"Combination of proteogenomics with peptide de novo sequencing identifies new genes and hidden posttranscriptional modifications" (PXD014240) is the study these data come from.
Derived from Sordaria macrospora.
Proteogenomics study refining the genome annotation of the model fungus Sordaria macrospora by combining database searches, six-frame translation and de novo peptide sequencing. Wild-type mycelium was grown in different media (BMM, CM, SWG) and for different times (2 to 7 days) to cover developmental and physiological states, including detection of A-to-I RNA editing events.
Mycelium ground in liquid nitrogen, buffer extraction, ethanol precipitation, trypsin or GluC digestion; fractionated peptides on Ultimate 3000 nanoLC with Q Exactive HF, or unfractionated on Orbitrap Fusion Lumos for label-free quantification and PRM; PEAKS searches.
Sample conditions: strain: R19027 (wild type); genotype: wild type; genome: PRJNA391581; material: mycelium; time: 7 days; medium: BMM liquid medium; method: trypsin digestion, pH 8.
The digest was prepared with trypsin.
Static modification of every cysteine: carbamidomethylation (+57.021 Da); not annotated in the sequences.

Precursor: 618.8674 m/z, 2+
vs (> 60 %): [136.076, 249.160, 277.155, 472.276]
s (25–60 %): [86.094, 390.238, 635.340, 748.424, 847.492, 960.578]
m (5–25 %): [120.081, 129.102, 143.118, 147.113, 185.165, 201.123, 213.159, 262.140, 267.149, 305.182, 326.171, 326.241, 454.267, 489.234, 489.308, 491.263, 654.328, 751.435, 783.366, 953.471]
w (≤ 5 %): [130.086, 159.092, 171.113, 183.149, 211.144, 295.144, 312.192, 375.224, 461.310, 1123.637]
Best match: LYLVIYPLDK [0.99]
PTMs: none; Molecular formula: C62H97N11O15; Monoisotopic mass: 1235.7166 Da; Error: +3.0 ppm; Explained intensity: 81%; From protein: PLP-dependent transferase (SMACR_08048, A0A8S8ZRG2); Residues: 147-156; Species: Sordaria macrospora; Measured neutral mass: 1235.720 Da; Order not fixed by the main ion series: none
What each peak is: 129.102 (y1-H2O) | 130.086 (y1-NH3) | 136.076 (immonium Y) | 147.113 (y1) | 183.149 (internal PL-CO) | 185.165 (internal LV-CO) | 211.144 (internal PL) | 213.159 (internal LV) | 249.160 (a2) | 262.140 (y2) | 277.155 (b2) | 326.171 (internal PLD) | 326.241 (internal LVI) | 375.224 (y3) | 390.238 (b3) | 454.267 (y4-H2O) | 461.310 (a4) | 472.276 (y4) | 489.234 (internal YPLD) | 489.308 (b4) | 635.340 (y5) | 748.424 (y6) | 847.492 (y7) | 960.578 (y8) | 1123.637 (y9)
Probably mixed in: FFTDM(+15.99)SGVGLEYWGTK [z=3] - 295.144 (b2) | 305.182 (y3) | 491.263 (y4) | 654.328 (y5) | 783.366 (y6) | 953.471 (y8)